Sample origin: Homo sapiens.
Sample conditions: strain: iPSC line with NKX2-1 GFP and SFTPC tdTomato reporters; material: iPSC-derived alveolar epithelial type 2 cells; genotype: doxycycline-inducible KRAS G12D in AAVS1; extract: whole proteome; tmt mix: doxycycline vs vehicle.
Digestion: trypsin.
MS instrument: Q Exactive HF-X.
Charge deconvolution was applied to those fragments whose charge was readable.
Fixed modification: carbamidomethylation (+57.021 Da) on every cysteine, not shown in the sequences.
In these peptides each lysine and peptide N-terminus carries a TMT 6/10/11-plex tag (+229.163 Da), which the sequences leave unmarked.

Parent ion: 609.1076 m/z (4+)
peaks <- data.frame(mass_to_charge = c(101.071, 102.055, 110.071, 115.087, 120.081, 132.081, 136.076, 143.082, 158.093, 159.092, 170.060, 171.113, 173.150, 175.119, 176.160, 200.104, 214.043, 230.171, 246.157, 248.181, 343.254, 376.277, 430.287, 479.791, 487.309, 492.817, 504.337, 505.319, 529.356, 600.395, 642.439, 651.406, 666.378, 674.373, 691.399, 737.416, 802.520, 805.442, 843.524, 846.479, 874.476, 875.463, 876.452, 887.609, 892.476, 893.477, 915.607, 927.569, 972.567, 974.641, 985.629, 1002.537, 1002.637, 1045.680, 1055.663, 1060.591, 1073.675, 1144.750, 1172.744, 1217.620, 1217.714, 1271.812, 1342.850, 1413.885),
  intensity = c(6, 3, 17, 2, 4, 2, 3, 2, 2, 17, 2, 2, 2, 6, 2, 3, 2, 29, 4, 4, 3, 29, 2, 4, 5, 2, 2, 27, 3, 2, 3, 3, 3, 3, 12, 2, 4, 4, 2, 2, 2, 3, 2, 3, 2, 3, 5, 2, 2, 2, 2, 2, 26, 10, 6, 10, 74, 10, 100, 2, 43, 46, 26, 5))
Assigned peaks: 376.28 [y1 +K] | 505.32 [y2 +E] | 691.40 [y3 +W] | 805.44 [y4 +N] | 892.48 [y5 +S] | 802.52 [b3 +KTN] | 915.61 [b4 +L] | 1002.64 [b5 +S] | 1073.68 [b6 +A] | 1172.74 [b7 +V] | 1271.81 [b8 +V] | 1342.85 [b9 +A] | 1413.89 [b10 +A] | 487.31 [y2-H2O] | 674.37 [y3-NH3] | 492.82 [b5-H2O 2+] | 1055.66 [b6-H2O] | 887.61 [a4] | 974.64 [a5] | 1045.68 [a6] | 1144.75 [a7] | 115.09 [int(AA-CO)] | 143.08 [int(AA)] | 171.11 [int(AV)] | 200.10 [int(AQ)] | 101.07 [Imm-Q] | 102.06 [Imm-E] | 159.09 [Imm-W] | 230.17 [intact tag]
Sequences that fit:
1. KTNLSAVVAAQSNWEK, probability 99%
From protein: Signal recognition particle subunit SRP72 (SRP72, O76094) | Taxon: Homo sapiens